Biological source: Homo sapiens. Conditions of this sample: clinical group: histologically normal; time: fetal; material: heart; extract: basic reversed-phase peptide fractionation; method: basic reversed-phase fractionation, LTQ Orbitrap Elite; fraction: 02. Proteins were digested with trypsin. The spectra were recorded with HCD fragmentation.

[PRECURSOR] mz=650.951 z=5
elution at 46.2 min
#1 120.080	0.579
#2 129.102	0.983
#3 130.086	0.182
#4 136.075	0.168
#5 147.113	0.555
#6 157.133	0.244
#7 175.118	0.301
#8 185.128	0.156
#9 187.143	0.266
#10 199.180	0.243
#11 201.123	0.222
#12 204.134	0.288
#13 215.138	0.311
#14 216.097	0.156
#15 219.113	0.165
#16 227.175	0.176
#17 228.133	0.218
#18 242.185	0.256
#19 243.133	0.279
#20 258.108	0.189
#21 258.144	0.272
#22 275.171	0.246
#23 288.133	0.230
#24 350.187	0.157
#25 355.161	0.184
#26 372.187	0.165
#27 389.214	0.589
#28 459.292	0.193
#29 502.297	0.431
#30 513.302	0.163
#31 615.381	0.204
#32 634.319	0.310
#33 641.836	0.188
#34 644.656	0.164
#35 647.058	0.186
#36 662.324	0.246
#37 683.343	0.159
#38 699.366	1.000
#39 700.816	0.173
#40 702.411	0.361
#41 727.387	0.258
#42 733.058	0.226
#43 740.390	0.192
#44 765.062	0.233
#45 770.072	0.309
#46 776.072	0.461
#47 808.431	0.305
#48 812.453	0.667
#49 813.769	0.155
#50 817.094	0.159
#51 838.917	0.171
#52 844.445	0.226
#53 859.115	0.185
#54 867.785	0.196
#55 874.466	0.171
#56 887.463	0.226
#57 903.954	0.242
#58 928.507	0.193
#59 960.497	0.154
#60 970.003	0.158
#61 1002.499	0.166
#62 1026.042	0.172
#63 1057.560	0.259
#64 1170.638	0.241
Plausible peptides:
- KLAEQELIETSERVQLLHSQ(deam)NTSLINQK [very weak]
- KLAEQELIETSERVQ(deam)LLHSQNTSLINQK [very weak]
- KLAEQELIETSERVQLLHSQN(deam)TSLINQK [very weak]
- KLAEQELIETSERVQLLHSQNTSLINQK with an M+1 precursor [very weak]
Observed mass: 3249.719 Da
Ions assigned under the best match:
#1 120.080	0.579 ?
#2 129.102	0.983 y1-H2O
#3 130.086	0.182 y1-NH3
#4 136.075	0.168 ?
#5 147.113	0.555 y1
#6 157.133	0.244 ?
#7 175.118	0.301 ?
#8 185.128	0.156 ?
#9 187.143	0.266 ?
#10 199.180	0.243 ?
#11 201.123	0.222 ?
#12 204.134	0.288 ?
#13 215.138	0.311 ?
#14 216.097	0.156 ?
#15 219.113	0.165 ?
#16 227.175	0.176 ?
#17 228.133	0.218 ?
#18 242.185	0.256 b2
#19 243.133	0.279 ?
#20 258.108	0.189 ?
#21 258.144	0.272 y2-NH3
#22 275.171	0.246 y2
#23 288.133	0.230 ?
#24 350.187	0.157 b6(2+)
#25 355.161	0.184 ?
#26 372.187	0.165 y3-NH3
#27 389.214	0.589 y3
#28 459.292	0.193 ?
#29 502.297	0.431 y4
#30 513.302	0.163 ?
#31 615.381	0.204 y5
#32 634.319	0.310 ?
#33 641.836	0.188 ?
#34 644.656	0.164 ?
#35 647.058	0.186 ?
#36 662.324	0.246 ?
#37 683.343	0.159 ?
#38 699.366	1.000 b6
#39 700.816	0.173 ?
#40 702.411	0.361 y6
#41 727.387	0.258 ?
#42 733.058	0.226 y19(3+)
#43 740.390	0.192 y13-NH3(2+)
#44 765.062	0.233 ?
#45 770.072	0.309 ?
#46 776.072	0.461 y20(3+)
#47 808.431	0.305 ?
#48 812.453	0.667 b7
#49 813.769	0.155 y21(3+)
#50 817.094	0.159 ?
#51 838.917	0.171 ?
#52 844.445	0.226 ?
#53 859.115	0.185 ?
#54 867.785	0.196 ?
#55 874.466	0.171 ?
#56 887.463	0.226 ?
#57 903.954	0.242 ?
#58 928.507	0.193 ?
#59 960.497	0.154 ?
#60 970.003	0.158 ?
#61 1002.499	0.166 ?
#62 1026.042	0.172 ?
#63 1057.560	0.259 ?
#64 1170.638	0.241 ?